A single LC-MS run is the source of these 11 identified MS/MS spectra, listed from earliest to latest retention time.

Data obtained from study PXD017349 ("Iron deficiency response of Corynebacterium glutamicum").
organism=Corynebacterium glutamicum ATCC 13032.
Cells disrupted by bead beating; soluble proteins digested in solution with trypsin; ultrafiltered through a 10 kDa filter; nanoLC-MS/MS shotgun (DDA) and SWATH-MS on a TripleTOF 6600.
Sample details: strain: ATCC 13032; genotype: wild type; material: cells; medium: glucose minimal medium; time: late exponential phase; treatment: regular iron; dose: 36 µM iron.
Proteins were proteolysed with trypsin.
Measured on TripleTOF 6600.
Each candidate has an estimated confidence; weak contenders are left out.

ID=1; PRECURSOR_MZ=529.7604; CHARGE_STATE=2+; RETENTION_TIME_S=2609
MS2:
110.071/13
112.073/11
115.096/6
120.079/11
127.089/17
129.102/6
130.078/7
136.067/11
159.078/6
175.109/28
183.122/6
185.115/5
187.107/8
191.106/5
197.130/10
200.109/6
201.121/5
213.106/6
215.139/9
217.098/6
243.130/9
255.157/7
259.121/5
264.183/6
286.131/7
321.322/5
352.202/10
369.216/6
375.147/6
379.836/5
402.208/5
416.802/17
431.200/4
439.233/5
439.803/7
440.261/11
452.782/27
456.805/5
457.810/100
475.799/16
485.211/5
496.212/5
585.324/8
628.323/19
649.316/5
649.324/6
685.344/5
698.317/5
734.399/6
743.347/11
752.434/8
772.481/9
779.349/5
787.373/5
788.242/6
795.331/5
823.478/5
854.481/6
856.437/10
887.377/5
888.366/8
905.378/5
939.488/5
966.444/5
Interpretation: AMLDGMAPPR
How sure: good
Close rivals: none close
Mods: none; Molecular formula: C44H75N13O13S2; Bonds covered: 4 of 9; Organism: Corynebacterium glutamicum; Neutral mass: 1057.506 Da; Order not fixed by the main ion series: A1-M2, G5-M6, A7-R10
What each peak is: 440.261 is y4, 628.323 is y6 +GM, 743.347 is y7 +D, 856.437 is y8 +L, 431.200 is b4, 352.202 is y3-NH3

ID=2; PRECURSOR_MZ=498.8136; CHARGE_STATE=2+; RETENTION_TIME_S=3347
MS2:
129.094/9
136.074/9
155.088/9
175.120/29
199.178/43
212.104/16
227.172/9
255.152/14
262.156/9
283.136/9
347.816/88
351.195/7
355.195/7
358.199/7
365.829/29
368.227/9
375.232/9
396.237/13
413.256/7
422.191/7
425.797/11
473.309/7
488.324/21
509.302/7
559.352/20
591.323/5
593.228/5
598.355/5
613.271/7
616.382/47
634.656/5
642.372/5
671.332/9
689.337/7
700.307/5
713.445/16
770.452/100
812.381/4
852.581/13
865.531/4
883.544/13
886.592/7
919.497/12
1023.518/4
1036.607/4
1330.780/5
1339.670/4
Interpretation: ILGPGAIISR
How sure: firm
Close rivals: none close
Mods: none; Molecular formula: C45H81N13O12; Bonds covered: 8 of 9; Organism: Corynebacterium glutamicum; Neutral mass: 995.613 Da; Order not fixed by the main ion series: G3-P4
What each peak is: 175.120 is y1 +R, 262.156 is y2 +S, 375.232 is y3 +I, 488.324 is y4 +I, 559.352 is y5 +A, 616.382 is y6 +G, 770.452 is y8 +GP, 883.544 is y9 +L, 227.172 is b2 +IL, 509.302 is b6, 865.531 is y9-H2O, 199.178 is a2, 212.104 is GPG internal

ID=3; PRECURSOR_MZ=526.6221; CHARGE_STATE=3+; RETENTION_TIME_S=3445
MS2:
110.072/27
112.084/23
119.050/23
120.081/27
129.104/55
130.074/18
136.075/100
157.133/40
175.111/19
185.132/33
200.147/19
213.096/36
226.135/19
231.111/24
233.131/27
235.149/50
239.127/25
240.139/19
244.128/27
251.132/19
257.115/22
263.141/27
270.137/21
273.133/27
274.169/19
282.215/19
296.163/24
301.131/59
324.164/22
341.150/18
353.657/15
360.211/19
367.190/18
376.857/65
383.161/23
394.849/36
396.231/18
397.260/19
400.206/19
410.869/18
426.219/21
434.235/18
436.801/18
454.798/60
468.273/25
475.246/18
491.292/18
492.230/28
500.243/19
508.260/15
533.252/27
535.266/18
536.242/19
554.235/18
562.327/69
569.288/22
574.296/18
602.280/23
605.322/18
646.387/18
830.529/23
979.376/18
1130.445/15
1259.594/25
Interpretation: LAVSPYGSGALAGSSLK
How sure: good
Close rivals: none close
Mods: none; Molecular formula: C70H116N18O23; Bonds covered: 4 of 16; Organism: Corynebacterium glutamicum; Neutral mass: 1576.844 Da; Order not fixed by the main ion series: L1-A2, V3-P5, Y6-L11, G13-K17
What each peak is: 491.292 is y5, 562.327 is y6 +A, 185.132 is b2 +LA, 468.273 is b5 +VSP, 129.104 is y1-H2O, 157.133 is a2, 136.075 is imm. Y

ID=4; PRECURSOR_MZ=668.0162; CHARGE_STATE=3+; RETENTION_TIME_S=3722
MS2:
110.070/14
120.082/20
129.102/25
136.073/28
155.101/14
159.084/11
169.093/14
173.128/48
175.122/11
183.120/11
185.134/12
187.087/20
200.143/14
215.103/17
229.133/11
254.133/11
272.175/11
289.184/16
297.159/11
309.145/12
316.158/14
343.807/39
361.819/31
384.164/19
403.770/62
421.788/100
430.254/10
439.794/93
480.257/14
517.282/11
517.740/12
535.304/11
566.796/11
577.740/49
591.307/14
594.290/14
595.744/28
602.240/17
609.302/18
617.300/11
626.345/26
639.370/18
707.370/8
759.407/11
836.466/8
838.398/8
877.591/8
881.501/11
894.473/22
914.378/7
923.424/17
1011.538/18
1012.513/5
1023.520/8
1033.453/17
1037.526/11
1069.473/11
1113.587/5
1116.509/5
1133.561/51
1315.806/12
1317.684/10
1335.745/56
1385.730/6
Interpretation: VDANLSLRPIGQEEFGTR
How sure: good
Close rivals: none close
Mods: none; Molecular formula: C86H140N26O29; Bonds covered: 6 of 17; Organism: Corynebacterium glutamicum; Neutral mass: 2001.027 Da; Order not fixed by the main ion series: V1-D2, A3-R8, P9-I10, G11-E13, F15-T17
What each peak is: 175.122 is y1 +R, 480.257 is y4 +FGT, 609.302 is y5 +E, 923.424 is y8 +GQE, 1133.561 is y10 +PI, 894.473 is y16(2+), 215.103 is b2 +VD, 316.158 is y3-NH3, 1385.730 is y12-NH3, 120.082 is imm. F

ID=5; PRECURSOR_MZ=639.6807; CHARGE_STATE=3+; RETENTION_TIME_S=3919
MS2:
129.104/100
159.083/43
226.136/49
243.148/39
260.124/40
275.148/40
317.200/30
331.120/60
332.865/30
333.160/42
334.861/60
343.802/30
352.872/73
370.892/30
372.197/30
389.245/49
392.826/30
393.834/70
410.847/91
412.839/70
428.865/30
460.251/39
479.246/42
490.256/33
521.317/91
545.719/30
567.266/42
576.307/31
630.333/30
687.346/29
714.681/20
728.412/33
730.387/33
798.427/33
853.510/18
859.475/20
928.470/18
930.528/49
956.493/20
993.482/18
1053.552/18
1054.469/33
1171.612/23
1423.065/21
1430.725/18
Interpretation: TGTVTNDVAKAIEEVKGGK
How sure: good
Close rivals: none close
Mods: none; Molecular formula: C81H141N23O30; Bonds covered: 4 of 18; Organism: Corynebacterium glutamicum; Neutral mass: 1916.020 Da; Order not fixed by the main ion series: T1-T3, V4-A11, E13-V15, K16-K19
What each peak is: 389.245 is y4, 859.475 is y8, 260.124 is b3 +TGT, 1171.612 is b12

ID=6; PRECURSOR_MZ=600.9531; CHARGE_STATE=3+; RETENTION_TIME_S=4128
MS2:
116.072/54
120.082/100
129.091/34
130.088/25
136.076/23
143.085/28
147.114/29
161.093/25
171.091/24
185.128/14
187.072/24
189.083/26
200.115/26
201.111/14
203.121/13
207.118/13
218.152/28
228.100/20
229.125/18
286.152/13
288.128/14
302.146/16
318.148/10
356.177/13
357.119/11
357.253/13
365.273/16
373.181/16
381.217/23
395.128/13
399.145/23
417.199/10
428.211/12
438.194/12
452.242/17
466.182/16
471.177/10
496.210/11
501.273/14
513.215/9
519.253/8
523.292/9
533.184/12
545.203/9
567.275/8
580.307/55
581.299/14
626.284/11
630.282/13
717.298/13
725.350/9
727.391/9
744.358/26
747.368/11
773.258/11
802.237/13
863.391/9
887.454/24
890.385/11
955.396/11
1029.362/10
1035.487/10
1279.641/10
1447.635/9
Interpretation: STGEVMGLANNFGAAYAK
How sure: good
Close rivals: none close
Mods: none; Molecular formula: C78H121N21O26S; Bonds covered: 6 of 17; Organism: Corynebacterium glutamicum; Neutral mass: 1799.837 Da; Order not fixed by the main ion series: S1-N11
What each peak is: 147.114 is y1 +K, 218.152 is y2 +A, 381.217 is y3 +Y, 523.292 is y5 +AA, 580.307 is y6 +G, 727.391 is y7 +F, 130.088 is y1-NH3, 228.100 is b3-H2O, 161.093 is a2, 120.082 is imm. F, 136.076 is imm. Y

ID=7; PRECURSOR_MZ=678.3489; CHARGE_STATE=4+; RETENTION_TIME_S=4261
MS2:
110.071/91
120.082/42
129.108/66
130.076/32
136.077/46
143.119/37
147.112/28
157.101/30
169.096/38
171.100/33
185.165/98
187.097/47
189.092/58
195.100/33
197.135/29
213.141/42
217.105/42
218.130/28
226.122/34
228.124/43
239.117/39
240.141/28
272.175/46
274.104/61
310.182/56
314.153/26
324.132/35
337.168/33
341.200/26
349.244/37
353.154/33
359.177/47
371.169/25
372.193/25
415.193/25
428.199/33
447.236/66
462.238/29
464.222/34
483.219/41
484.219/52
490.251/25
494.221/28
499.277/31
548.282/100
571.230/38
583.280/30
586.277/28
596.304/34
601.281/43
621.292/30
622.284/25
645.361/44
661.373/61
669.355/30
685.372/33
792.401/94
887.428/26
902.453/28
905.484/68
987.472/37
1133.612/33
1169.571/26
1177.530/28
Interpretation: IVSEGINSYKQETEGGILMITHYK
How sure: good
Close rivals: none close
Mods: none; Molecular formula: C120H192N30O39S; Bonds covered: 7 of 23; Organism: Corynebacterium glutamicum; Neutral mass: 2709.366 Da; Order not fixed by the main ion series: I1-I17
What each peak is: 147.112 is y1 +K, 310.182 is y2 +Y, 447.236 is y3 +H, 548.282 is y4 +T, 661.373 is y5 +I, 792.401 is y6 +M, 905.484 is y7 +L, 185.165 is a2, 274.104 is SEG internal, 110.071 is imm. H, 136.077 is imm. Y

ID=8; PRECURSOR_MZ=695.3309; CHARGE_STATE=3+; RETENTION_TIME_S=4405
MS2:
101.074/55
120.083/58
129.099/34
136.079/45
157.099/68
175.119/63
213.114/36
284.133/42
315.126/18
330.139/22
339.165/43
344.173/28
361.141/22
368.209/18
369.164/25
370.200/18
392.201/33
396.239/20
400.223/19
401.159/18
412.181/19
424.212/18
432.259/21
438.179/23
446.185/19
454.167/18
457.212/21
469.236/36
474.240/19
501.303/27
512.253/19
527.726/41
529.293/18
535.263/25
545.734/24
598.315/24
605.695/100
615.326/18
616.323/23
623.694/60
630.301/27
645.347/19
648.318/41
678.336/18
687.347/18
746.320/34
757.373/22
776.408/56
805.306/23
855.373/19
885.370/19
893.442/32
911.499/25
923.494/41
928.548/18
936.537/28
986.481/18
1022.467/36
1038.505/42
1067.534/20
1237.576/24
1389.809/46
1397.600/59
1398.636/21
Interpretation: TMQLNVGGNMDFKNMLDR
How sure: good
Close rivals: none close
Mods: none; Molecular formula: C86H142N26O28S3; Bonds covered: 7 of 17; Organism: Corynebacterium glutamicum; Neutral mass: 2082.971 Da; Order not fixed by the main ion series: T1-L4, N5-V6, G7-M10, N14-D17
What each peak is: 175.119 is y1 +R, 648.318 is y5, 776.408 is y6 +K, 923.494 is y7 +F, 1038.505 is y8 +D, 474.240 is b4, 687.347 is b6 +NV, 630.301 is y5-H2O, 457.212 is b4-NH3, 120.083 is imm. F

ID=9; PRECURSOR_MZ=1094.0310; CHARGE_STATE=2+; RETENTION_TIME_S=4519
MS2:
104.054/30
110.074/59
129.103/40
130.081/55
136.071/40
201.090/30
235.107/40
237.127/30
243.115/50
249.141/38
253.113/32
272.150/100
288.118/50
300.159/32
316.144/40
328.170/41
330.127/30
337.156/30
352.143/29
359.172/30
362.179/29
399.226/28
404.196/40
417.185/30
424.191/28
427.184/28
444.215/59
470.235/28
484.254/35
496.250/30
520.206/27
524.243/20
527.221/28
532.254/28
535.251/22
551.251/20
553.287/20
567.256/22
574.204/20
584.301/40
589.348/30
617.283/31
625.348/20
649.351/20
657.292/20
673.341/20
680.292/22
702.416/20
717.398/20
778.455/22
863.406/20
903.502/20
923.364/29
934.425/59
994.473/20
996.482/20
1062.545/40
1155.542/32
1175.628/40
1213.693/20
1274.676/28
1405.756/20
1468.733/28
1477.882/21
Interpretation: SEAAEGPAAEVLKATAGMVNDR
How sure: good
Close rivals: none close
Mods: none; Molecular formula: C90H151N27O34S; Bonds covered: 7 of 21; Organism: Corynebacterium glutamicum; Neutral mass: 2186.047 Da; Order not fixed by the main ion series: S1-A3, A4-E10, T15-V19, N20-R22
What each peak is: 404.196 is y3 +NDR, 863.406 is y8, 934.425 is y9 +A, 1062.545 is y10 +K, 1175.628 is y11 +L, 1274.676 is y12 +V, 288.118 is b3 +SEA, 617.283 is y5-NH3, 104.054 is imm. M

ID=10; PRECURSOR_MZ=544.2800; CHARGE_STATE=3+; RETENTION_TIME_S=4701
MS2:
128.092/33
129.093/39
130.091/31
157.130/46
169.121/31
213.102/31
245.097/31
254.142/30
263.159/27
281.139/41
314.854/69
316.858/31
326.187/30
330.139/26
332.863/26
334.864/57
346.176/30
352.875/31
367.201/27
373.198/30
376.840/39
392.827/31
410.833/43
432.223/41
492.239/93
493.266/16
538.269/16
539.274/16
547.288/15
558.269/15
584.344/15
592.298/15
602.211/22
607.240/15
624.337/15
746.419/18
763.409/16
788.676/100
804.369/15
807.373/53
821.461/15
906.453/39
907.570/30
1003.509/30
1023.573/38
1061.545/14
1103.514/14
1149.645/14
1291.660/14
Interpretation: AADTLGVPVTVDWMR
How sure: good
Close rivals: none close
Mods: none; Molecular formula: C72H115N19O22S; Bonds covered: 4 of 14; Organism: Corynebacterium glutamicum; Neutral mass: 1629.818 Da; Order not fixed by the main ion series: A1-V7, T10-D12, W13-R15
What each peak is: 492.239 is y3 +WMR, 807.373 is y6 +TVD, 906.453 is y7 +V, 1003.509 is y8 +P, 538.269 is precursor-H2O(3+)

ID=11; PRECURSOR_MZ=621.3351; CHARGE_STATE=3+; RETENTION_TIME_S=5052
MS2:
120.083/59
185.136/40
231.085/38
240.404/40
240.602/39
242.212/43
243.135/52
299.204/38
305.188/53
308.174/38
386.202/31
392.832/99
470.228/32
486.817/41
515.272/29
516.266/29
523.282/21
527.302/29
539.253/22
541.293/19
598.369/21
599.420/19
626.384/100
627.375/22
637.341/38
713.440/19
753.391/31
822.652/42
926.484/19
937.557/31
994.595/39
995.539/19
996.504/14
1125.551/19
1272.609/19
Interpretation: KAVIDVLEEIDNFASAK
How sure: good
Close rivals: none close
Mods: none; Molecular formula: C83H136N20O28; Bonds covered: 4 of 16; Organism: Corynebacterium glutamicum; Neutral mass: 1860.983 Da; Order not fixed by the main ion series: K1-V3, I4-V6, L7-D11, F13-K17
What each peak is: 523.282 is y5, 637.341 is y6 +N, 299.204 is b3 +KAV, 626.384 is b6 +IDV, 305.188 is b6-NH3(2+), 120.083 is imm. F